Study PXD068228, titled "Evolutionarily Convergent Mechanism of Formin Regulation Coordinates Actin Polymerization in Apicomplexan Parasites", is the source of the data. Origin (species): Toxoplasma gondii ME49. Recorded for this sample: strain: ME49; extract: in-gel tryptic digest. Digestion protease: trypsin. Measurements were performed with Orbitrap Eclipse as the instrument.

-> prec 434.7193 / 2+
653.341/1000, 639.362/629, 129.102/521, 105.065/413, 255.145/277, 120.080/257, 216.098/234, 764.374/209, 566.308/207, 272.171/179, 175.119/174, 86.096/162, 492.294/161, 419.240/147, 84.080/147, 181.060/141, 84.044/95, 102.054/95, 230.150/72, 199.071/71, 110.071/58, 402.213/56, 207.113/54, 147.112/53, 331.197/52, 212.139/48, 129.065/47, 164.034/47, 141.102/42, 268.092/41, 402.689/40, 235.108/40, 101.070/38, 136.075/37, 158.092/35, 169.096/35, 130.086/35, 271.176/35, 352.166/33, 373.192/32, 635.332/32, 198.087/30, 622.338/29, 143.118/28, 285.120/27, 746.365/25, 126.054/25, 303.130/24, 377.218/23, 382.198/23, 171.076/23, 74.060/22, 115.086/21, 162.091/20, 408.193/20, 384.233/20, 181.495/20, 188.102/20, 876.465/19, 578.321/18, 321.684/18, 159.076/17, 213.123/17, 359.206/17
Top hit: SQSFFPR (99%)
Modified residues: none | Calculated mass: 867.4239 Da | Intensity explained: 49% | Cleavages seen: 5 of 6 | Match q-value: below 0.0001 | Organism: Toxoplasma gondii | Stretches of unproven order: S1-Q2
Peak annotations:
653.341/1000 (y5), 639.362/629 (n/a), 129.102/521 (n/a), 105.065/413 (n/a), 255.145/277 (y2-NH3), 120.080/257 (F immonium), 216.098/234 (b2), 764.374/209 (y6-NH3), 566.308/207 (y4), 272.171/179 (y2), 175.119/174 (y1), 86.096/162 (n/a), 492.294/161 (n/a), 419.240/147 (y3), 84.080/147 (n/a), 181.060/141 (n/a), 84.044/95 (Q-NH3 immonium), 102.054/95 (n/a), 230.150/72 (n/a), 199.071/71 (b2-NH3), 110.071/58 (n/a), 402.213/56 (y3-NH3), 207.113/54 (internal SF-CO), 147.112/53 (n/a), 331.197/52 (n/a), 212.139/48 (n/a), 129.065/47 (n/a), 164.034/47 (n/a), 141.102/42 (n/a), 268.092/41 (n/a), 402.689/40 (n/a), 235.108/40 (internal SF), 101.070/38 (Q immonium), 136.075/37 (n/a), 158.092/35 (y1-NH3), 169.096/35 (n/a), 130.086/35 (n/a), 271.176/35 (n/a), 352.166/33 (n/a), 373.192/32 (n/a), 635.332/32 (y5-H2O), 198.087/30 (b2-H2O), 622.338/29 (n/a), 143.118/28 (n/a), 285.120/27 (b3-H2O), 746.365/25 (n/a), 126.054/25 (n/a), 303.130/24 (b3), 377.218/23 (n/a), 382.198/23 (y6-H2O²⁺), 171.076/23 (n/a), 74.060/22 (n/a), 115.086/21 (n/a), 162.091/20 (n/a), 408.193/20 (n/a), 384.233/20 (n/a), 181.495/20 (n/a), 188.102/20 (a2), 876.465/19 (n/a), 578.321/18 (n/a), 321.684/18 (n/a), 159.076/17 (n/a), 213.123/17 (n/a), 359.206/17 (n/a)